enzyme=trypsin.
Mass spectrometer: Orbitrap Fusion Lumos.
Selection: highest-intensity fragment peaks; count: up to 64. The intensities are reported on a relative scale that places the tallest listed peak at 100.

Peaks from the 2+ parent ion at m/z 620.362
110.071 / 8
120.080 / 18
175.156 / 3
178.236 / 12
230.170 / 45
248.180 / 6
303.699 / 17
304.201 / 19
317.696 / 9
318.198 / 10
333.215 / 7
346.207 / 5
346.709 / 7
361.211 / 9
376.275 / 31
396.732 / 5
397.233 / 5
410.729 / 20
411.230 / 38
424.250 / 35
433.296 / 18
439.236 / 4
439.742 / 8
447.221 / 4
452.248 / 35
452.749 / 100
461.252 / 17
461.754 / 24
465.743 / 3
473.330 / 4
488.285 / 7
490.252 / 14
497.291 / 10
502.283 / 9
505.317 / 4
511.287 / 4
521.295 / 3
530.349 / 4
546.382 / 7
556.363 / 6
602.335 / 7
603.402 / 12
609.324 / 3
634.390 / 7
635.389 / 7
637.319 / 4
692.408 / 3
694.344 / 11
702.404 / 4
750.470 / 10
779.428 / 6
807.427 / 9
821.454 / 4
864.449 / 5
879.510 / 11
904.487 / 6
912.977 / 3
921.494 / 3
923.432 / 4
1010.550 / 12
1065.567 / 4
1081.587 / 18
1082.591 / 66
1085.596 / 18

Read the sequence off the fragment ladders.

For the precursor at m/z 620.362 in charge state 2+, the neutral mass is 1238.709 Da.

Starting from water plus a proton (19.018), the y series reads from the C-terminus:
y1 376.275: +357.257 = K(+229.16)
y2 433.296: +57.021 = G
y3 546.382: +113.086 = L/I
y4 603.402: +57.020 = G
y5 750.470: +147.068 = F
y6 879.510: +129.040 = E
Going from the last y ion to the whole peptide (MH+): 360.21 = M with the terminal +229.16

Starting from a proton (1.007), the b series reads from the N-terminus:
b1 361.211: +360.204 = M with the terminal +229.16
b2 490.252: +129.041 = E
b3 637.319: +147.067 = F
b4 694.344: +57.025 = G
b5 807.427: +113.083 = L/I
b6 864.449: +57.022 = G
MH+ minus water minus the last b ion: 357.26 = K(+229.16)

The matching peptide is (tmt)-MEFGLGK(tmt); 1238.710 Da is its calculated mass. Caveat: nothing in these steps tells L from I.

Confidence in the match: firm
Fragment annotation: [(120.080, "imm. F"), (230.170, "cleaved tag"), (333.215, "a1"), (361.211, "b1"), (376.275, "y1"), (433.296, "y2"), (447.221, "internal EFGL"), (490.252, "b2"), (546.382, "y3"), (603.402, "y4"), (609.324, "a3"), (637.319, "b3"), (694.344, "b4"), (750.470, "y5"), (779.428, "a5"), (807.427, "b5"), (864.449, "b6"), (879.510, "y6")]